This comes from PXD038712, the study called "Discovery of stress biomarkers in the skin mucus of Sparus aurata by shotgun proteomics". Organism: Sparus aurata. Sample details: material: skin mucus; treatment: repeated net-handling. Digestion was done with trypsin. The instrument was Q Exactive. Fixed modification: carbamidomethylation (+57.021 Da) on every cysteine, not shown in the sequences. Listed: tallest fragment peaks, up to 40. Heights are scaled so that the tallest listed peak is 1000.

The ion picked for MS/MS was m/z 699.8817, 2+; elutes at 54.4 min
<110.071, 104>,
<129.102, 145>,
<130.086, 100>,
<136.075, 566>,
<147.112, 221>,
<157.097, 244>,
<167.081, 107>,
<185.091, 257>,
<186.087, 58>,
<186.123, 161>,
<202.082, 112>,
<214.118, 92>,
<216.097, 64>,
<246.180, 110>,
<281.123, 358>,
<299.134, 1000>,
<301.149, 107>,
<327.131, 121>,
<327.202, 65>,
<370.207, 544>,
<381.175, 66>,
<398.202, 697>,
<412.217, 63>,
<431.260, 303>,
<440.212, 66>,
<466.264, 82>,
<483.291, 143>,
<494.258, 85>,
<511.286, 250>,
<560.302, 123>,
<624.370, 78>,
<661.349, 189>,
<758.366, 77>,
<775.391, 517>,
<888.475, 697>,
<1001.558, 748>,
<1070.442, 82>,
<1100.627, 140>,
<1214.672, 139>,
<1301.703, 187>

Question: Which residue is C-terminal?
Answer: Lysine, K.

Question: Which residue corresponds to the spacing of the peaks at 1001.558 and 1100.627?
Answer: With a residue mass of 99.068, valine (V) matches the gap of 99.069.

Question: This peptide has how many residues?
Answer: 13 residues.

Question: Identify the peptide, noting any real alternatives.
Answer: PSNVLINTEGQVK
Estimated probability: 99%

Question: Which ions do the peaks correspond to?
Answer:
y1+ +K 147.112
y2+ +V 246.180
y4+ +GQ 431.260
y5+ +E 560.302
y6+ +T 661.349
y7+ +N 775.391
y8+ +I 888.475
y9+ +L 1001.558
y10+ +V 1100.627
y11+ +N 1214.672
y12+ +S 1301.703
b2+ +PS 185.091
b3+ +N 299.134
b4+ +V 398.202
b5+ +L 511.286
b6+ +I 624.370
y1-H2O+ 129.102
y1-NH3+ 130.086
y7-NH3+ 758.366
b2-H2O+ 167.081
b3-H2O+ 281.123
b4-NH3+ 381.175
b5-NH3+ 494.258
a2+ 157.097
a4+ 370.207
a5+ 483.291
internal GQ 186.087
internal NV-CO 186.123
internal SN 202.082
internal NV 214.118
internal NT 216.097
internal SNV 301.149
internal NVL 327.202

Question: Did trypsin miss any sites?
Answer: No missed sites.